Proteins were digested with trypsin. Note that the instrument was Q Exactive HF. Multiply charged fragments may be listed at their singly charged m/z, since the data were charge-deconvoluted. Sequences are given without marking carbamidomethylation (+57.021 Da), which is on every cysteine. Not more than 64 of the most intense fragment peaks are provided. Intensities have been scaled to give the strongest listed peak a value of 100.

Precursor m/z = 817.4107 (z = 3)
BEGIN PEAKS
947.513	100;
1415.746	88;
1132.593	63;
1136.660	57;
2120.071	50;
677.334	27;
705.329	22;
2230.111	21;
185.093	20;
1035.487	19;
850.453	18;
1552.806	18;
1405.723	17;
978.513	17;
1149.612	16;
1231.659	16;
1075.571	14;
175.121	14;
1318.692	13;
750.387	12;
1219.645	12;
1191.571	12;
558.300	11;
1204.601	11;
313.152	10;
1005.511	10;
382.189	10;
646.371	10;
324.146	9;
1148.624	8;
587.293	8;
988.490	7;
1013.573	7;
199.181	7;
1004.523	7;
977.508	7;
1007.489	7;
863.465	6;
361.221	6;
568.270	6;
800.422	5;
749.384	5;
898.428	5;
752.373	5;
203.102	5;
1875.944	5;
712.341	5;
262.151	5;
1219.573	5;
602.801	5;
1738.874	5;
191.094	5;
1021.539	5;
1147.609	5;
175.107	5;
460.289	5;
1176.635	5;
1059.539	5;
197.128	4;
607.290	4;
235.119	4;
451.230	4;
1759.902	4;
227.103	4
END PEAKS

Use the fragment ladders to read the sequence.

The precursor appears at m/z 817.4107 with charge 3+; its neutral mass is 2449.210 Da.

y series, C-terminal end first, starting from the mass of water plus a proton (19.018):
y1 175.121: +156.103 = R
y2 262.151: +87.030 = S
y3 361.221: +99.070 = V
y4 460.289: +99.068 = V
y5 646.371: +186.082 = W
y7 850.453: +204.082 = possibly F + G (order not shown)
y8 947.513: +97.060 = P
y(n) 1075.571: +128.058 = possibly Q, or A + G (order not shown)
y(n) 1132.593: +57.022 = G
y(n) 1231.659: +99.066 = V
y(n) 1318.692: +87.033 = S
y(n) 1415.746: +97.054 = P
y(n) 1552.806: +137.060 = H
y(n) 1738.874: +186.068 = W
y(n) 1875.944: +137.070 = H
y(n) 2120.071: +244.127 = possibly F + P, or L/I + M (order not shown)
Step from the last y ion to MH+: 330.15 = a stretch that the mass alone does not identify

b series, read from the N-terminus, beginning at a proton (1.007):
b2 203.102: +202.095 = possibly A + M, or T + T (order not shown)
b(n) 712.341: +509.239 = a stretch that the mass alone does not identify
b(n) 898.428: +186.087 = W
b(n) 1035.487: +137.059 = H
b(n) 1219.573: +184.086 = possibly P + S (order not shown)

Joining the ladders at b 203.102 and y 2120.071: 128.05 = Q

Putting the steps together: <gap 202.095>Q<gap 244.127>HWHPSVG<gap 128.058>P<gap 204.082>WVVSR. This is not a full sequence.

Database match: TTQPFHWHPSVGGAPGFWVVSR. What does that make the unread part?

- TT: calculated 202.095, observed 202.095
- PF: calculated 244.121, observed 244.127
- GA: calculated 128.059, observed 128.058
- GF: calculated 204.090, observed 204.082
The whole peptide comes to 2449.208 Da, against 2449.210 measured.

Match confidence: 0.99
Annotated peaks:
175.12 y(1) +R
262.15 y(2) +S
361.22 y(3) +V
460.29 y(4) +V
646.37 y(5) +W
850.45 y(7) +GF
947.51 y(8) +P
1075.57 y(10) +GA
1132.59 y(11) +G
1231.66 y(12) +V
1318.69 y(13) +S
1415.75 y(14) +P
1552.81 y(15) +H
1738.87 y(16) +W
1875.94 y(17) +H
2120.07 y(19) +PF
203.10 b(2) +TT
712.34 b(6)
898.43 b(7) +W
1035.49 b(8) +H
1219.57 b(10) +PS
752.37 b(14)++
2230.11 y(20)-H2O
185.09 b(2)-H2O
313.15 b(3)-H2O
175.11 a(2)
1007.49 a(8)
1191.57 a(10)
235.12 int HP
324.15 int HW
382.19 int PFH
568.27 int PFHW
705.33 int PFHWH